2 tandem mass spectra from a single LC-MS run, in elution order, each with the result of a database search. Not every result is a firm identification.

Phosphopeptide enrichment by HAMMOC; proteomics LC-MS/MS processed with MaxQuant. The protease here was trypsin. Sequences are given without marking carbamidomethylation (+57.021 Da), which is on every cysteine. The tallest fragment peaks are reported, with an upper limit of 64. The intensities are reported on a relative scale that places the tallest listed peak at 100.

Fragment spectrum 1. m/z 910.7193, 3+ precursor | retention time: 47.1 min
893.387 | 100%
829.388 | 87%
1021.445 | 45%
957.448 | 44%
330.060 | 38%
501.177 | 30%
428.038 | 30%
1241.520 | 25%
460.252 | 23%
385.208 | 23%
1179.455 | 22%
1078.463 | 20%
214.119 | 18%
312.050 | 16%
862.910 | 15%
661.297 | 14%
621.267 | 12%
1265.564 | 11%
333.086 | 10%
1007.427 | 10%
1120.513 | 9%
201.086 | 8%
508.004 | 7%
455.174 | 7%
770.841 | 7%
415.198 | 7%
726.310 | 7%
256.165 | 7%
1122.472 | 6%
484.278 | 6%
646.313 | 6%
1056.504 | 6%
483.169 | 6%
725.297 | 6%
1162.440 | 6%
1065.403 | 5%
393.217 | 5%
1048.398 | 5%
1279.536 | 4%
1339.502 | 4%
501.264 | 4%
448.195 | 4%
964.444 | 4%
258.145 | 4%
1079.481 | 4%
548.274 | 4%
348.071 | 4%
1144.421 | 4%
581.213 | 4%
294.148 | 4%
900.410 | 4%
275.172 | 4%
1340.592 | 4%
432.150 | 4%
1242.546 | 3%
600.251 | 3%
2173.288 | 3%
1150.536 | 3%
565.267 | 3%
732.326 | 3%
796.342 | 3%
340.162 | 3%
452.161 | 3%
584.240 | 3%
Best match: NVGSFDNSDENVGSGMVGAPACGDVM[Oxidation]K
Match confidence: 0.90
Precursor error: -0.2 ppm
Matched intensity: 51%
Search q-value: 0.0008
Order taken from the database: N1-V2, G3-E10, V12-M16, G18-A19, P20-A21, G23-D24, M26-K27
Peak labels:
* 893.387 = y8
* 829.388 = y8-64
* 1021.445 = y10
* 957.448 = y10-64
* 501.177 = internal PACGD
* 1179.455 = b11
* 214.119 = b2
* 661.297 = y6-64
* 333.086 = internal CGD
* 1120.513 = y11
* 725.297 = y6
* 1065.403 = b10
* 393.217 = y3
* 501.264 = y5-64
* 294.148 = y2
* 565.267 = y5
* 340.162 = b4-18

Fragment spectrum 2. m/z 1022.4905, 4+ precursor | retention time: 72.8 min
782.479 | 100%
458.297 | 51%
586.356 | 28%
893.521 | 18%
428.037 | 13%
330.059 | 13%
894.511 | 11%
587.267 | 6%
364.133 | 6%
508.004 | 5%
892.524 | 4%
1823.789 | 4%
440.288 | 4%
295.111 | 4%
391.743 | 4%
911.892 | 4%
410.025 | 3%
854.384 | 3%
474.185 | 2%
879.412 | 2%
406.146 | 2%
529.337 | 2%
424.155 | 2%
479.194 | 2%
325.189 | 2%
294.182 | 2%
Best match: YSMPVPM[Oxidation]MNIINGGEHADNNVDIQEFMIQPVGAPTLK
Match confidence: 0.25
Close rivals: YSMPVPMM[Oxidation]NIINGGEHADNNVDIQEFMIQPVGAPTLK, probability 0.20; YSMPVPMMNIINGGEHADNNVDIQEFM[Oxidation]IQPVGAPTLK, probability 0.15
Too few site-determining ions to place the modification firmly.
Peak labels under the best match:
* 782.479 = y8
* 458.297 = y4
* 586.356 = y6
* 364.133 = b3-18
* 892.524 = y9-18
* 440.288 = y4-18
* 391.743 = y8^2
* 529.337 = y5
* 479.194 = b4
* 325.189 = internal QPV
* 294.182 = internal PVP